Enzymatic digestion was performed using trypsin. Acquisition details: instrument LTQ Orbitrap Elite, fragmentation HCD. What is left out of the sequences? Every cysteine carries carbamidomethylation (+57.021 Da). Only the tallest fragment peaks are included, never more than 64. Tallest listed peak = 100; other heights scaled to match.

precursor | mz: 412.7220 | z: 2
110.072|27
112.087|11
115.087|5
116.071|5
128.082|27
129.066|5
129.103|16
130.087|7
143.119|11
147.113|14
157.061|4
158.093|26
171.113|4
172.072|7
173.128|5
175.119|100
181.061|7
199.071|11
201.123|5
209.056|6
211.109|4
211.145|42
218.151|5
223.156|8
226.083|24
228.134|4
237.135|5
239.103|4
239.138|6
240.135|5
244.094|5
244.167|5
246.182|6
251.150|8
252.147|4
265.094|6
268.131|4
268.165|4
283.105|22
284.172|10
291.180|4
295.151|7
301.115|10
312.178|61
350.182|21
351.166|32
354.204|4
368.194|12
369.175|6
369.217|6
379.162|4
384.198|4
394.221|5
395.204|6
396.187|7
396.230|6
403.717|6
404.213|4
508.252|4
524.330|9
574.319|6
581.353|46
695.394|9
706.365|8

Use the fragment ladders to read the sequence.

Precursor m/z 412.7220, charge 2+, neutral mass 823.429 Da.

y series, read from the C-terminus, starting from water plus a proton (19.018):
y1 175.119: +156.101 = R
y2 312.178: +137.059 = H
y4 524.330: +212.152 = possibly L/I + V
y5 581.353: +57.023 = G
y6 695.394: +114.041 = N
MH+ - last y ion: 129.04 = E

b ions, from the N-terminus, starting at a proton (1.007):
b2 244.094: +243.087 = possibly D + Q, or E + N, or G + W
b3 301.115: +57.021 = G

Result: ENG[212.152 Da]HR, incomplete where a mass is shown.

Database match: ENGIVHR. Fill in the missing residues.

212.152: IV, 212.152 by calculation
Peptide mass: 823.430 Da (calculated).

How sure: probable, 95%
Peak labels: Imm-H (110.072), Imm-R-NH3 (112.087), internal GI-CO (143.119), y1-NH3+ (158.093), internal GI (171.113), internal NG (172.072), y1+ (175.119), b2-H2O+ (226.083), internal VH (237.135), b2+ (244.094), b3-H2O+ (283.105), y5++ (291.180), y2-NH3+ (295.151), b3+ (301.115), y2+ (312.178), y3-NH3+ (394.221), b4-H2O+ (396.187), parent-H2O++ (403.717), parent-NH3++ (404.213), y4+ (524.330), y5+ (581.353), y6+ (695.394)